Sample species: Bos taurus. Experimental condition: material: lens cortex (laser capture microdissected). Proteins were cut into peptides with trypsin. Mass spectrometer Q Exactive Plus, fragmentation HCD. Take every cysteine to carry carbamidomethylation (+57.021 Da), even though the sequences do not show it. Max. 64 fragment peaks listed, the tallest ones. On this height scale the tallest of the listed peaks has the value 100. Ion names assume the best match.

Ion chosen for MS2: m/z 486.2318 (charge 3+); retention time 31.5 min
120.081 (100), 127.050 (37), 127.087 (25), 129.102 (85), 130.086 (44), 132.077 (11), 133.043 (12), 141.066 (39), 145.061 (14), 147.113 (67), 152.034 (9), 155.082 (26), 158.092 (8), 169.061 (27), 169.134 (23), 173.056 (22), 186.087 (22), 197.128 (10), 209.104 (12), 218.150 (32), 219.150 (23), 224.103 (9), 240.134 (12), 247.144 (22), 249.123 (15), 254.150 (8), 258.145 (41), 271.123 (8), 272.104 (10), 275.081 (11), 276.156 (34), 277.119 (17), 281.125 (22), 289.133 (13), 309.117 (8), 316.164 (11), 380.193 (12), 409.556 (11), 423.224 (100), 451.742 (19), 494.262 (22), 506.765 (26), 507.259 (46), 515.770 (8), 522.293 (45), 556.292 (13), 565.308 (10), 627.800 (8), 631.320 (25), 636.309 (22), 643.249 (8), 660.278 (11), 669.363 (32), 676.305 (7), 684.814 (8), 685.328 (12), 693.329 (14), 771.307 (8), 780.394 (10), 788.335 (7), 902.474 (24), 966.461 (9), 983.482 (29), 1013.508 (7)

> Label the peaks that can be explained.
120.08 -> Imm-F, 129.10 -> y1-18, 130.09 -> y1-17, 133.04 -> Imm-C(cam), 147.11 -> y1, 158.09 -> a2, 169.06 -> b2-17, 186.09 -> b2, 219.15 -> FV-28 internal, 247.14 -> FV internal, 249.12 -> FE-28 internal, 258.15 -> y2-18, 275.08 -> NC internal, 276.16 -> y2, 277.12 -> FE internal, 289.13 -> CK internal, 423.22 -> y3, 522.29 -> y4, 556.29 -> y9^2+, 627.80 -> y10-17^2+, 636.31 -> y10^2+, 643.25 -> b6-17, 660.28 -> b6, 669.36 -> y5, 684.81 -> y11-17^2+, 693.33 -> y11^2+, 771.31 -> b7-17, 780.39 -> y6-17, 788.34 -> b7, 966.46 -> y8-17, 983.48 -> y8

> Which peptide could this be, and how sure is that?
1. ANCKGEQFVFEK (good)

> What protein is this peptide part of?
Beta-crystallin B2 (CRYBB2, P02522), residues 65 to 76.